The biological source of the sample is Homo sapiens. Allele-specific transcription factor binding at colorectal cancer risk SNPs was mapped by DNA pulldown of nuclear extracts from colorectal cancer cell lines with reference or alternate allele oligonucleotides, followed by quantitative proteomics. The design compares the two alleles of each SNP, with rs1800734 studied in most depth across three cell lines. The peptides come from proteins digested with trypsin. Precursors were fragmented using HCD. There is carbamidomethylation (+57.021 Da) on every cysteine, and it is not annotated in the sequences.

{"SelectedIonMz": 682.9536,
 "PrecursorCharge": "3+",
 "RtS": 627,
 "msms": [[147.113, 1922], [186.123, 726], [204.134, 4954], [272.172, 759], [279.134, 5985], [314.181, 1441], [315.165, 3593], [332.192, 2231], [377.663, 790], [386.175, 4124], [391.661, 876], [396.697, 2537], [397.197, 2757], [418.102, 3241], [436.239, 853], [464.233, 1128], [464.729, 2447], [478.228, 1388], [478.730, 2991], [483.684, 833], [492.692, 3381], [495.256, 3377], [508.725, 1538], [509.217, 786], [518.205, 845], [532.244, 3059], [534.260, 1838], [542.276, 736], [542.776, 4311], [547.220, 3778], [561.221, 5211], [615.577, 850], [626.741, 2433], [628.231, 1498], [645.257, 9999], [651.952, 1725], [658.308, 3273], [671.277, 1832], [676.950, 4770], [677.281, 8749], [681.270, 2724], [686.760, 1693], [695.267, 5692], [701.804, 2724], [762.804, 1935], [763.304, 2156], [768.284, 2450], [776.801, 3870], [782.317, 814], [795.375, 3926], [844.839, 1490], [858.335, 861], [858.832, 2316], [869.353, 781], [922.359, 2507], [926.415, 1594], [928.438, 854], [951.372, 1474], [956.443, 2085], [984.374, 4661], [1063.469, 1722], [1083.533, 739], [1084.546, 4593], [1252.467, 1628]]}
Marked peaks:
ion	m/z
y1	147.11
y2-H2O	186.12
y2	204.13
y3-H2O	314.18
y3-NH3	315.17
y3	332.19
b3	386.18
b7++	391.66
y4-NH3	478.23
b9-H2O++	483.68
b9++	492.69
y4	495.26
y8++	532.24
b10++	561.22
b11++	626.74
b6-NH3	628.23
b6	645.26
y5	658.31
p-H2O+++	676.95
p-NH3+++	677.28
b12-NH3++	686.76
b12++	695.27
y11++	701.80
b13-NH3++	768.28
b13++	776.80
b7	782.32
y6	795.38
b14++	858.34
b8	869.35
b15++	922.36
y7	926.42
b9	984.37
y8	1063.47
b11	1252.47
Proposed sequence: RNDSGDHSDHMHYYQGK
Probability correct: 99%
Also possible: nothing close
Modifications: none; Error: -0.4 ppm; Bonds covered: 12 of 16; Observed mass: 2045.839 Da